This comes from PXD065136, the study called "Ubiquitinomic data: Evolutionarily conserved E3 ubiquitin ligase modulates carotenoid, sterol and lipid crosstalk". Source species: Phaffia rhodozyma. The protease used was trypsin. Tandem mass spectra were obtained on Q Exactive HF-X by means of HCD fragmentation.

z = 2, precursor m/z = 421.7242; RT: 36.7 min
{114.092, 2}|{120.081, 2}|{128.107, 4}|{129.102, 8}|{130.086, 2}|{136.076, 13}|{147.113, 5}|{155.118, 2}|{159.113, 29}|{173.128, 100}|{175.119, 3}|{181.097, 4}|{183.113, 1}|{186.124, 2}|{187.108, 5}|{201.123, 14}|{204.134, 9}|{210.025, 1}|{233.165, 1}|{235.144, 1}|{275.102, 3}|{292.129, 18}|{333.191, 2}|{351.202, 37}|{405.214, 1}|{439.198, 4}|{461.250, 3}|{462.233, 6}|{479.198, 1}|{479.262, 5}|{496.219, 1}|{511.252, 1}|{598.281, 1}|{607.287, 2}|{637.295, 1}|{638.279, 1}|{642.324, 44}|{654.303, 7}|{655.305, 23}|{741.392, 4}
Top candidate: TVYQFGK [99%]
Elemental formula: C40H59N9O11
Monoisotopic mass: 841.4334 Da
Share of listed intensity explained: 76%
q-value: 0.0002
Organism: Phaffia rhodozyma
Observed mass: 841.434 Da
Peak annotations: 120.081 (immonium F), 129.102 (y1-H2O), 130.086 (y1-NH3), 136.076 (immonium Y), 147.113 (y1), 173.128 (a2), 183.113 (b2-H2O), 186.124 (y2-H2O), 187.108 (y2-NH3), 201.123 (b2), 204.134 (y2), 292.129 (internal-YQ), 333.191 (y3-H2O), 351.202 (y3), 439.198 (internal-YQF), 461.250 (y4-H2O), 462.233 (y4-NH3), 479.262 (y4), 496.219 (internal-YQFG), 642.324 (y5), 741.392 (y6)